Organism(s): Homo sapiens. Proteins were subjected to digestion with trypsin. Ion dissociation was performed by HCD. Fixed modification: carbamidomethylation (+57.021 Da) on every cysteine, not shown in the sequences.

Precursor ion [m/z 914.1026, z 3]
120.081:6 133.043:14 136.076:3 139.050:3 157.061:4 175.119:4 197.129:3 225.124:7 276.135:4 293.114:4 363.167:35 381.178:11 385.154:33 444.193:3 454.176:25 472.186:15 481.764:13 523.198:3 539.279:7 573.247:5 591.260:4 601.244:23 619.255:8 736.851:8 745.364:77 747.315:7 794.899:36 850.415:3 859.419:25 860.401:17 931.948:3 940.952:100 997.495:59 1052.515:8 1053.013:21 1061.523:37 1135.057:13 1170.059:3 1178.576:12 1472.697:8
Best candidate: [-17.0265]-QLCSFQIYEVPWEDRMSLVNSR
Confidence: almost certain, 99%
Alternatives: -
Molecular formula: C121H182N32O37S2
Calculated monoisotopic mass: 2739.2785 Da
Share of listed intensity explained: 97%
Bond coverage: 12 of 21
Protein: Cystatin-SA (CST2, P09228)
Position in protein: 116-137
Taxon: Homo sapiens
Neutral mass: 2739.286 Da
Peak assignments: y1 (175.119) | y8++ (481.764) | y9++ (539.279) | y12++ (745.364) | y13++ (794.899) | y14++ (859.419) | y15++ (940.952) | y16++ (997.495) | y17++ (1061.523) | y18++ (1135.057) | y19++ (1178.576) | b2 (225.124) | b3 (385.154) | b4 (472.186) | b5 (619.255) | b6 (747.315) | b7 (860.401) | y12-NH3 (1472.697) | y12-NH3++ (736.851) | y14-H2O++ (850.415) | y15-H2O++ (931.948) | y17-H2O++ (1052.515) | y17-NH3++ (1053.013) | y19-NH3++ (1170.059) | b4-H2O (454.176) | b5-H2O (601.244) | a2 (197.129) | a4 (444.193) | a5 (591.260) | internal FQ (276.135) | internal YE (293.114) | internal SFQ (363.167) | internal CSFQ (523.198) | imm. F (120.081) | imm. C(cam) (133.043) | imm. Y (136.076)